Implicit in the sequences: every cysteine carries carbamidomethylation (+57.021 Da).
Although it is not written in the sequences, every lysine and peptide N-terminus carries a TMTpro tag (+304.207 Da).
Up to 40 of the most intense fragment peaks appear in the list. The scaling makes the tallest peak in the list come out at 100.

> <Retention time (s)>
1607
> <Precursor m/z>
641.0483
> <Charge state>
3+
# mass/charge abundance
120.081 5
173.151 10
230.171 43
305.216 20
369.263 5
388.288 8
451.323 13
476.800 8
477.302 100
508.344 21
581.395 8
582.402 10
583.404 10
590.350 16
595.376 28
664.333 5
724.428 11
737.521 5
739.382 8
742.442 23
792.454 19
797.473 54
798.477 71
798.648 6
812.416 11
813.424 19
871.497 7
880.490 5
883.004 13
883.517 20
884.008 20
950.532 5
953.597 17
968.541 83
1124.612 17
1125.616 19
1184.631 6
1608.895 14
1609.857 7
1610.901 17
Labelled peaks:
- F immonium, 120.08
- intact tag, 305.22
- b1++, 369.26
- y1, 451.32
- b3++, 477.30
- y2, 508.34
- b5++, 590.35
- y3, 595.38
- y4-H2O, 724.43
- b1, 737.52
- y4, 742.44
- y5, 871.50
- y6-H2O, 950.53
- b3, 953.60
- y6, 968.54
Call: KTDPEFSGK
Reliability: secure
Monoisotopic mass: 1920.1138 Da
Share of listed intensity explained: 46%
Species: Mus musculus

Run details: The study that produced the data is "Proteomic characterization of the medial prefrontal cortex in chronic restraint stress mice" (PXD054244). Species sampled: Mus musculus. Recorded for this sample: material: medial prefrontal cortex. Proteolysis was carried out with trypsin. The instrument used was Orbitrap Fusion Lumos.